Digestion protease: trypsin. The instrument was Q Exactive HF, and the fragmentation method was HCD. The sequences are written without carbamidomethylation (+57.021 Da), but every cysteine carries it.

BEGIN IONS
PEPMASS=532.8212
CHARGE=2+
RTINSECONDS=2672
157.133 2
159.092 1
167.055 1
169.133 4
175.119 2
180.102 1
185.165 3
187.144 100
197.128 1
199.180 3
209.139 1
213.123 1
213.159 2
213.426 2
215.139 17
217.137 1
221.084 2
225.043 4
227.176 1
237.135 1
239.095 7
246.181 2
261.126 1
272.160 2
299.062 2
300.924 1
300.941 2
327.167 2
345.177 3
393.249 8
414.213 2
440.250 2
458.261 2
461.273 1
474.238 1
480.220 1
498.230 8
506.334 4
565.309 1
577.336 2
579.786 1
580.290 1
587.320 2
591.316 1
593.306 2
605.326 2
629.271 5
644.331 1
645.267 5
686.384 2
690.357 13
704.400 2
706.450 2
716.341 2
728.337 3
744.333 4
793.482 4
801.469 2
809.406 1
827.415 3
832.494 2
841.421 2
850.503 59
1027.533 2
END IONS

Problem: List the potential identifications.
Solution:
  TIGSSIIFVK, 99%

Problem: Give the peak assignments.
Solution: a2 187.144; b2-H2O 197.128; internal-II-CO 199.180; b2 215.139; internal-II 227.176; y2 246.181; b3 272.160; internal-IGSS 345.177; y3 393.249; internal-SIIF 461.273; y4 506.334; y6 706.450; y7 793.482; y8-H2O 832.494; y8 850.503

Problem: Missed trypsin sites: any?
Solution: No missed cleavages.

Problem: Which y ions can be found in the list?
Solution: y2, y3, y4, y6, y7 and y8.